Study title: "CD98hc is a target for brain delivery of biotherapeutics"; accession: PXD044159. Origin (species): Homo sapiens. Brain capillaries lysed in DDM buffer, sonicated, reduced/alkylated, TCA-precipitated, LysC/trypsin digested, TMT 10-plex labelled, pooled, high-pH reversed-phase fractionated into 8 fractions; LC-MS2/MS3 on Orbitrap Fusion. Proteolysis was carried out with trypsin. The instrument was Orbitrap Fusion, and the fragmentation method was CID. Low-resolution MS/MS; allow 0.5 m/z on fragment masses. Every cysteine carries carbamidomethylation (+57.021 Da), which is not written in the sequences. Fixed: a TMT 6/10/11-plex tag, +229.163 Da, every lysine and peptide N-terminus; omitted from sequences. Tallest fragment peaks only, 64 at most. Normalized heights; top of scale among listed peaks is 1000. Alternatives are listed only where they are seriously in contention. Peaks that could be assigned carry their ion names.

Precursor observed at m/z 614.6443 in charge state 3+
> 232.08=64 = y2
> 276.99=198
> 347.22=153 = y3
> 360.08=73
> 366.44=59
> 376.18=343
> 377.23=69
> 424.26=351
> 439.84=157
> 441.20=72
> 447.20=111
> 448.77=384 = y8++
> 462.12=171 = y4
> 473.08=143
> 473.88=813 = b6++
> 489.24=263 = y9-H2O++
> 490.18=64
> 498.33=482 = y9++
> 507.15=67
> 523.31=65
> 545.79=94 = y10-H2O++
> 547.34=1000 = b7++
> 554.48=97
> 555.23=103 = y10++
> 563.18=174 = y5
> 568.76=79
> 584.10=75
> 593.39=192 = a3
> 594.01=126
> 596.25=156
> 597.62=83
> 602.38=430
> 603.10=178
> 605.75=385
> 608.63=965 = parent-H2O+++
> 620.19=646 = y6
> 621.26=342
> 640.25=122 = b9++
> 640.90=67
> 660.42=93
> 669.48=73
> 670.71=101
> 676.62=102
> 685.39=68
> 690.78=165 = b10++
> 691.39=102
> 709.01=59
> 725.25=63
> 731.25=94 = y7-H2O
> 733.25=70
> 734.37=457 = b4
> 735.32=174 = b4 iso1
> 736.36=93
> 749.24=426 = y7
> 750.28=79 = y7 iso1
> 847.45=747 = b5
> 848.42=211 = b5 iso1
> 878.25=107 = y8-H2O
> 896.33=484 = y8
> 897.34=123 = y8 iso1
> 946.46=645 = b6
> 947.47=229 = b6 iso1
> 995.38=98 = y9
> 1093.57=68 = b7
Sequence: DYLLLVM[+15.9949]EGTDDGR
Estimated confidence: 99%
Modifications: oxidation on M7 | Theoretical neutral mass: 1840.9080 Da | Explained intensity: 68% | From protein: Adipocyte plasma membrane-associated protein (APMAP, Q9HDC9) | Position in protein: 225-238 | Protein's organism: Homo sapiens | Stretches of unproven order: D1-L4, G13-R14